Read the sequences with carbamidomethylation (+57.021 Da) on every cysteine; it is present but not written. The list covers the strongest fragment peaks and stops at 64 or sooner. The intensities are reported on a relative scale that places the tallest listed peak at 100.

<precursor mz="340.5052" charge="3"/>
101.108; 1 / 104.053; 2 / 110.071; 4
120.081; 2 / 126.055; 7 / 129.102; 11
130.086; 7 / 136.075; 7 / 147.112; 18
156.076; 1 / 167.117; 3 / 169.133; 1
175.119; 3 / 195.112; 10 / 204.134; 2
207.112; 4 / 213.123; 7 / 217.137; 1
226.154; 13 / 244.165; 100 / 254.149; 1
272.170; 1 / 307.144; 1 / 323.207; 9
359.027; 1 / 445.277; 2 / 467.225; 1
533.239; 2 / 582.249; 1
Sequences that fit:
#1 MLNKPECK 75%
#2 anything else 25%
Matched peaks: {"y1 +K": 147.112, "y2 +C": 307.144, "y4 +PE": 533.239, "y1-H2O": 129.102, "y1-NH3": 130.086, "a2": 217.137, "imm(K)": 101.108, "imm(M)": 104.053}

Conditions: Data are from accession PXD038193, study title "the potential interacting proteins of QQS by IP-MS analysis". Sample from Arabidopsis thaliana. Experimental condition: material: anthers; time: flower stage 12-15; genotype: wild type; extract: anti-FLAG immunoprecipitation. The protease here was trypsin. Fragmentation: HCD; instrument: LTQ.